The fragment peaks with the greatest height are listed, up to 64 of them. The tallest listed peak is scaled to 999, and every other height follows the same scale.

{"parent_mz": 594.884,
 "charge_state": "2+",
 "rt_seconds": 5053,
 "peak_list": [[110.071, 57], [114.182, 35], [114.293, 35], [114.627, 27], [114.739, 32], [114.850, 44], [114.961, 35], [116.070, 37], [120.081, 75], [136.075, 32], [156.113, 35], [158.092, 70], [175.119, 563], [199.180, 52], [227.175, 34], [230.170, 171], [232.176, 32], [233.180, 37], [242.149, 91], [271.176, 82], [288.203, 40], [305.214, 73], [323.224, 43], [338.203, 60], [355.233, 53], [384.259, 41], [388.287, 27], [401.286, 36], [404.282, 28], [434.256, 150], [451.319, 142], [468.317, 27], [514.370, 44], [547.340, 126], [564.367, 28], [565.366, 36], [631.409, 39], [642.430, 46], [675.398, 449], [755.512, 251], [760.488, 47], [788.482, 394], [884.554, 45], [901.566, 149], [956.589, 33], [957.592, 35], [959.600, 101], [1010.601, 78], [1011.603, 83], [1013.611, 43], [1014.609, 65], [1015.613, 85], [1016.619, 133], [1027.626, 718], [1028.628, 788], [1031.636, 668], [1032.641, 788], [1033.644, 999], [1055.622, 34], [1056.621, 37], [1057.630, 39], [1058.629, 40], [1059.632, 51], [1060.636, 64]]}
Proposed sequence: (tmtpro)-EIQILLR
Confidence in the match: fairly confident
Cleavages seen: 6 of 6; Order not fixed by the main ion series: none
Labelled peaks: 158.092 [y1-NH3] | 175.119 [y1] | 271.176 [y2-NH3] | 288.203 [y2] | 305.214 [cleaved tag] | 355.233 [int(IQI)] | 384.259 [y3-NH3] | 401.286 [y3] | 434.256 [b1] | 468.317 [int(IQIL)] | 514.370 [y4] | 547.340 [b2] | 642.430 [y5] | 675.398 [b3] | 755.512 [y6] | 760.488 [a4] | 788.482 [b4] | 901.566 [b5]

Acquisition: Taxon: Homo sapiens. The enzyme used for digestion was trypsin. Spectra were recorded on Orbitrap Exploris 480 using HCD fragmentation.